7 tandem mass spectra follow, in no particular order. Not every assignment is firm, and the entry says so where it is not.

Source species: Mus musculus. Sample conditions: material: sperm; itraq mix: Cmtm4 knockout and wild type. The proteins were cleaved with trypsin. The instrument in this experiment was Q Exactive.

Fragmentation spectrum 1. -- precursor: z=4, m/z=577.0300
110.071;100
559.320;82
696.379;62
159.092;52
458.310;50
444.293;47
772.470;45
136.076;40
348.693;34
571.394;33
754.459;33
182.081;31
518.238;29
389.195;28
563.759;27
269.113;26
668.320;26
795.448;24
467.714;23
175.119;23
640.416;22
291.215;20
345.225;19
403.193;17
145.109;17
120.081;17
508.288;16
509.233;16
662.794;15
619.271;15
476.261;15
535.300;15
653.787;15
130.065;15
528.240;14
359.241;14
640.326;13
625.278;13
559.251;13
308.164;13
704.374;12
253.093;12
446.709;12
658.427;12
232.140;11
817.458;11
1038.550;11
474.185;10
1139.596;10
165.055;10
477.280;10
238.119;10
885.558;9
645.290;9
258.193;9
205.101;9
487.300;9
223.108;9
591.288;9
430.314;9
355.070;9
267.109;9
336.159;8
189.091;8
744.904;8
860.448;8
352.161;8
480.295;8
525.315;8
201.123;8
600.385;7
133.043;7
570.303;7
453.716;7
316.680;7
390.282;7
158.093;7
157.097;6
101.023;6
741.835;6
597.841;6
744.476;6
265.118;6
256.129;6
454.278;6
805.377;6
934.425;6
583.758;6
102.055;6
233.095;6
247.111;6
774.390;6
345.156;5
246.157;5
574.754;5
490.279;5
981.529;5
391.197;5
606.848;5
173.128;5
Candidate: (itraq4)-ISYC(cam)HETMTGWVHDVLGR [0.99]
Bonds covered: 16 of 17
Ions assigned: y(1)+ +R 175.119, y(2)+ +G 232.140, y(4)+ +VL 444.293, y(5)+ +D 559.320, y(6)+ +H 696.379, y(6)++ 348.693, y(7)+ +V 795.448, y(8)+ +W 981.529, y(9)+ +G 1038.550, y(10)+ +T 1139.596, y(10)++ 570.303, b(1)+ +(itraq4)-I 258.193, b(2)+ +S 345.225, b(3)+ +Y 508.288, b(4)+ +C(cam) 668.320, b(5)+ +H 805.377, b(5)++ 403.193, b(6)+ +E 934.425, b(6)++ 467.714, b(7)++ +T 518.238, b(8)++ +M 583.758, b(10)++ +TG 662.794, y(1)-NH3+ 158.093, b(3)-H2O+ 490.279, b(7)-H2O++ 509.233, b(8)-H2O++ 574.754, b(9)-H2O++ 625.278, b(10)-H2O++ 653.787, a(3)+ 480.295, a(4)+ 640.326, internal TM-CO 205.101, internal TM 233.095, internal HD 253.093, internal HE 267.109, internal TGW 345.156, internal VHD 352.161, immonium E 102.055, immonium H 110.071, immonium C(cam) 133.043, immonium Y 136.076, immonium W 159.092, whole tag 145.109

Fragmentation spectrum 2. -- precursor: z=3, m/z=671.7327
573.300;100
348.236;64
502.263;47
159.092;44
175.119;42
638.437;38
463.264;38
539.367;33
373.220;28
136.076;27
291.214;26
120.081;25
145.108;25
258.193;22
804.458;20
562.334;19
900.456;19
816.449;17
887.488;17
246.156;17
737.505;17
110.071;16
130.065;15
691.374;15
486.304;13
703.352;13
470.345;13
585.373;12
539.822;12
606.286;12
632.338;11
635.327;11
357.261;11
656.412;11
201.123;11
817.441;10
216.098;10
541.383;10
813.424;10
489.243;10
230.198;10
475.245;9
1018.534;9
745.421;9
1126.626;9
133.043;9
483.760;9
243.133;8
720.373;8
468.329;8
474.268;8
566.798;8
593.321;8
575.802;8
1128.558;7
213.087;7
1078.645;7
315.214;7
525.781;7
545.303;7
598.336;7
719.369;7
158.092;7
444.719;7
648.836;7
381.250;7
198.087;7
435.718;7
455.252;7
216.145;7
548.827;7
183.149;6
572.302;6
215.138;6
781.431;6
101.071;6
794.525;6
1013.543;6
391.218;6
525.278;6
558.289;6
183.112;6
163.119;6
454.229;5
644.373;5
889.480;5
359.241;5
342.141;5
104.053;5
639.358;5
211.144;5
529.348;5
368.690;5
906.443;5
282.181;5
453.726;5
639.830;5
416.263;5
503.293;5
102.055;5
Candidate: (itraq4)-LPLAVVGSNTIIEVN(deam)GK(itraq4) [0.99]
Bonds covered: 12 of 16
Ions assigned: y(1)+ +K(itraq4) 291.214, y(2)+ +G 348.236, y(3)+ +N(deam) 463.264, y(4)+ +V 562.334, y(5)+ +E 691.374, y(6)+ +I 804.458, b(1)+ +(itraq4)-L 258.193, b(3)+ +PL 468.329, b(4)+ +A 539.367, b(5)+ +V 638.437, b(6)+ +V 737.505, b(7)+ +G 794.525, y(4)-NH3+ 545.303, b(10)-H2O+ 1078.645, a(1)+ 230.198, internal PLA 282.181, internal PLAV 381.250, immonium E 102.055, whole tag 145.108

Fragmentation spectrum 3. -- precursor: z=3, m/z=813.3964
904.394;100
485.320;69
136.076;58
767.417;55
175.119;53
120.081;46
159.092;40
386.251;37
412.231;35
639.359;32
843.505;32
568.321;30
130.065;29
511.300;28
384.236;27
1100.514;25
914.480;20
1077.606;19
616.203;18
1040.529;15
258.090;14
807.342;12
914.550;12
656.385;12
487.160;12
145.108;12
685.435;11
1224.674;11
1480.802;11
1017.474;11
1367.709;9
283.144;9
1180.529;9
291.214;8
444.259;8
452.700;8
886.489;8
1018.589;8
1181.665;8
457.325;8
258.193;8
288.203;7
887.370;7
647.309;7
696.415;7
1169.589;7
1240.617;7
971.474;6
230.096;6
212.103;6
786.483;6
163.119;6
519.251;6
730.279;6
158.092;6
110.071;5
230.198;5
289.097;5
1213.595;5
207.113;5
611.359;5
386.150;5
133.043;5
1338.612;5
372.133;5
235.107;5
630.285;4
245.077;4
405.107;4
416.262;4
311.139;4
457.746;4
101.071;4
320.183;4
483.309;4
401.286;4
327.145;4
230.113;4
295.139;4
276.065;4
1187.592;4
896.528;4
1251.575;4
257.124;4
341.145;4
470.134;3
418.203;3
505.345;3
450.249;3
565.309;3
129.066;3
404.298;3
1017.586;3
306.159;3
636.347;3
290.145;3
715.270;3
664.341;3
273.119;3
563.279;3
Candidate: (itraq4)-D(-h2o)GLVGAQFWSAYIPC(cam)QTQDR [0.85]; alternatively something unlisted [0.15]
Bonds covered: 17 of 19
Ions assigned: y(1)+ +R 175.119, y(2)+ +D 290.145, y(3)+ +Q 418.203, y(4)+ +T 519.251, y(5)+ +Q 647.309, y(6)+ +C(cam) 807.342, y(7)+ +P 904.394, y(7)++ 452.700, y(8)+ +I 1017.474, y(9)+ +Y 1180.529, y(10)+ +A 1251.575, y(11)+ +S 1338.612, b(3)+ +(itraq4)-D(-h2o)GL 412.231, b(4)+ +V 511.300, b(5)+ +G 568.321, b(6)+ +A 639.359, b(7)+ +Q 767.417, b(8)+ +F 914.480, b(10)+ +WS 1187.592, y(1)-NH3+ 158.092, y(2)-NH3+ 273.119, y(5)-NH3+ 630.285, y(7)-NH3+ 887.370, b(10)-H2O+ 1169.589, b(11)-H2O+ 1240.617, a(3)+ 384.236, a(6)+ 611.359, a(8)+ 886.489, internal GA 129.066, internal AY-CO 207.113, internal QT-H2O 212.103, internal PC(cam)-CO 230.096, internal QT 230.113, internal AY 235.107, internal GAQ 257.124, internal PC(cam) 258.090, internal C(cam)Q 289.097, internal PC(cam)Q 386.150, internal PC(cam)QTQD 730.279, immonium Q 101.071, immonium F 120.081, immonium C(cam) 133.043, immonium Y 136.076, immonium W 159.092, whole tag 145.108

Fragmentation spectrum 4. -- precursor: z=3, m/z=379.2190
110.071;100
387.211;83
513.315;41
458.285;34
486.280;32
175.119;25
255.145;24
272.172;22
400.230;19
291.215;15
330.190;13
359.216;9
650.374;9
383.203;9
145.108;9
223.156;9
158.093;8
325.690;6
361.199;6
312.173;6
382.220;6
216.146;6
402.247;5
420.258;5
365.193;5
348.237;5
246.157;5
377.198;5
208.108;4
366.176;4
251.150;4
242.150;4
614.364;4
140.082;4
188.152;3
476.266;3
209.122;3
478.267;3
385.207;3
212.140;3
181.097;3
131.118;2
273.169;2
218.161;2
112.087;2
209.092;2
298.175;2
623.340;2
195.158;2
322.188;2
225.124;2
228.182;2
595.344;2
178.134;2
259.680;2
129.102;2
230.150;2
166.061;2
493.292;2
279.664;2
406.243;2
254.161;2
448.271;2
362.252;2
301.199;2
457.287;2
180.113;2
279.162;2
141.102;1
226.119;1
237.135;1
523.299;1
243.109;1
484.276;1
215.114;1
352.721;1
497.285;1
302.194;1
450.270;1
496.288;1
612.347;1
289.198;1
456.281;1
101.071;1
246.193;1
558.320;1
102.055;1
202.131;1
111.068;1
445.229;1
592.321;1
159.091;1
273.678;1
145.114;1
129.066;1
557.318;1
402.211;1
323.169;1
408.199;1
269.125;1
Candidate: (itraq4)-AGGGVHIQPR [0.99]
Bonds covered: 9 of 9
Ions assigned: y(1)+ +R 175.119, y(2)+ +P 272.172, y(3)+ +Q 400.230, y(4)+ +I 513.315, y(5)+ +H 650.374, y(5)++ 325.690, b(1)+ +(itraq4)-A 216.146, b(2)+ +G 273.169, b(3)+ +G 330.190, b(4)+ +G 387.211, b(5)+ +V 486.280, b(6)+ +H 623.340, b(6)++ 312.173, y(1)-NH3+ 158.093, y(2)-H2O+ 254.161, y(2)-NH3+ 255.145, y(3)-H2O+ 382.220, y(3)-NH3+ 383.203, y(4)-NH3+ 496.288, a(1)+ 188.152, a(3)+ 302.194, a(4)+ 359.216, a(5)+ 458.285, a(6)+ 595.344, internal HI-CO 223.156, internal QP 226.119, internal VH 237.135, internal IQ 242.150, internal HI 251.150, immonium Q 101.071, immonium H 110.071, immonium R-NH3 112.087, whole tag 145.108

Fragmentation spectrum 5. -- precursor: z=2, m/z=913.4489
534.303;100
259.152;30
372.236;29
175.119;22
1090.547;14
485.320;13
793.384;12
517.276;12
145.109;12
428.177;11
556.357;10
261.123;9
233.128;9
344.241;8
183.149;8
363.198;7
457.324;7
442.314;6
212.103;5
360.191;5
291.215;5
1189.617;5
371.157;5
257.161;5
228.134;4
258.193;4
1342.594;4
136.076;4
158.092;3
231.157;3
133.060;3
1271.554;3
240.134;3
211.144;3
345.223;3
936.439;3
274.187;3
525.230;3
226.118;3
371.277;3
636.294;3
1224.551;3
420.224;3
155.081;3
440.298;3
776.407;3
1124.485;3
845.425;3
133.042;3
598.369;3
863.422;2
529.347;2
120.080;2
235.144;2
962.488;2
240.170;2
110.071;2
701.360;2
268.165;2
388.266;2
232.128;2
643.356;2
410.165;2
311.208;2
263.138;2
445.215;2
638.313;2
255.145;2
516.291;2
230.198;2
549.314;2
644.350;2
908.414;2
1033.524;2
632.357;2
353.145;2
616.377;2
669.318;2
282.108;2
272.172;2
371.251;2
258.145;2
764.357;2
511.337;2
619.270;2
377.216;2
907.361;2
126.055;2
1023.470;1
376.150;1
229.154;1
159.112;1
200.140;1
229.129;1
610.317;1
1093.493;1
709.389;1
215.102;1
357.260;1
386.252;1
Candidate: (itraq4)-ILASSC(cam)C(cam)SSNILGSVN [0.90]
Bonds covered: 11 of 15
Ions assigned: y(1)+ +N 133.060, y(2)+ +V 232.128, b(1)+ +(itraq4)-I 258.193, b(2)+ +L 371.277, b(3)+ +A 442.314, b(4)+ +S 529.347, b(5)+ +S 616.377, b(6)+ +C(cam) 776.407, b(7)+ +C(cam) 936.439, b(8)+ +S 1023.470, b(10)+ +SN 1224.551, y(2)-NH3+ 215.102, b(4)-H2O+ 511.337, b(5)-H2O+ 598.369, a(1)+ 230.198, immonium C(cam) 133.042, whole tag 145.109

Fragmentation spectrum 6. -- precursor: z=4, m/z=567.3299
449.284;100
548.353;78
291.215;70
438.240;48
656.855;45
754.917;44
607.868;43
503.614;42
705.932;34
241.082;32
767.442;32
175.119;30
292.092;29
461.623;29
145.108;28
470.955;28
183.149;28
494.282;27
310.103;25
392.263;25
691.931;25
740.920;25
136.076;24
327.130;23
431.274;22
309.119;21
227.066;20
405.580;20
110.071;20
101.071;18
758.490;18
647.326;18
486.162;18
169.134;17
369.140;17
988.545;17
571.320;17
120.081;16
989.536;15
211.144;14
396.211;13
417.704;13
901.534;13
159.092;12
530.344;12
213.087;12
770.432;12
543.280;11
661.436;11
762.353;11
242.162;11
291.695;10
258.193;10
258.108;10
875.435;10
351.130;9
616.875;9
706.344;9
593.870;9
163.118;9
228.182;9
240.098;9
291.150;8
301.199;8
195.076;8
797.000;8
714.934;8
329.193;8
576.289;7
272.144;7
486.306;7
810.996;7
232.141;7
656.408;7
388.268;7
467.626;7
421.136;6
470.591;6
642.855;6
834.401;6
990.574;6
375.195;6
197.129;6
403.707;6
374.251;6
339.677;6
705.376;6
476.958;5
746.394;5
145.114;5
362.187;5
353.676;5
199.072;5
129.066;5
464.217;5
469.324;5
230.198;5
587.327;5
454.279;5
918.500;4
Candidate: (itraq4)-LRS(ph)VSC(cam)LK(itraq4)PVPIVGTK(itraq4) [0.98]
Bonds covered: 11 of 15
Ions assigned: y(1)+ +K(itraq4) 291.215, y(2)+ +T 392.263, y(3)+ +G 449.284, y(4)+ +V 548.353, y(5)+ +I 661.436, y(6)+ +P 758.490, b(1)+ +(itraq4)-L 258.193, b(3)++ +RS(ph) 291.150, b(6)++ +VSC(cam) 464.217, b(8)++ +LK(itraq4) 656.855, b(8)+++ 438.240, b(9)++ +P 705.376, b(9)+++ 470.591, b(10)++ +V 754.917, b(10)+++ 503.614, b(15)++ 988.545, y(2)-H2O+ 374.251, y(3)-H2O+ 431.274, y(4)-H2O+ 530.344, y(14)-NH3++ 918.500, b(3)-H3PO4++ 242.162, b(4)-H3PO4++ 291.695, b(5)-H2O++ 375.195, b(8)-H3PO4++ 607.868, b(10)-H3PO4++ 705.932, b(12)-H3PO4++ 810.996, a(1)+ 230.198, internal PV-CO 169.134, internal PI-CO 183.149, internal PV 197.129, internal PI 211.144, internal K(itraq4)PV 469.324, whole tag 145.108

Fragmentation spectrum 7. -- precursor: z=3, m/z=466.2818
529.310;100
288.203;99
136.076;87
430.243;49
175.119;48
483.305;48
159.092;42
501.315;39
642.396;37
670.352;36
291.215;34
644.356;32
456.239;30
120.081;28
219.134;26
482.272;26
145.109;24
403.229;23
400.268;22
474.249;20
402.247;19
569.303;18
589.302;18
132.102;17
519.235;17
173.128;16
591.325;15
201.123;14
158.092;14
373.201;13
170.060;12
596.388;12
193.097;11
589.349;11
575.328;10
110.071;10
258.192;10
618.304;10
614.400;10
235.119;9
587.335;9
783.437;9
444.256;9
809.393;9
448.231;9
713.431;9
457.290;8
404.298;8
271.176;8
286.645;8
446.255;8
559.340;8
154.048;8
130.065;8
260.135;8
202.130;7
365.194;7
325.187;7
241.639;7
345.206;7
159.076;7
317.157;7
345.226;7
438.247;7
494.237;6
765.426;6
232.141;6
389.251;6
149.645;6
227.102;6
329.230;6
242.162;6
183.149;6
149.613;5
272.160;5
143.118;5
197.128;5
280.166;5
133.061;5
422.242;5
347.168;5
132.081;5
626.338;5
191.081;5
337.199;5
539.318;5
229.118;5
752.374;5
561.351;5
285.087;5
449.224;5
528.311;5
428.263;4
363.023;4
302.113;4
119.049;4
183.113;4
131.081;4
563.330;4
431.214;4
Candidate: (itraq4)-IAATILTSPD(-h2o)LR [0.70]; alternatively (itraq4)-IAATILTS(-h2o)PDLR [0.10]; alternatively something unlisted [0.20]
Ions assigned for the first candidate: y(1)+ +R 175.119, y(2)+ +L 288.203, y(4)+ +PD(-h2o) 482.272, y(4)++ 241.639, y(5)+ +S 569.303, y(6)+ +T 670.352, y(7)+ +L 783.437, b(1)+ +(itraq4)-I 258.192, b(2)+ +A 329.230, b(3)+ +A 400.268, b(4)+ +T 501.315, b(5)+ +I 614.400, y(1)-NH3+ 158.092, y(2)-NH3+ 271.176, y(7)-H2O+ 765.426, b(4)-H2O+ 483.305, b(5)-H2O+ 596.388, whole tag 145.109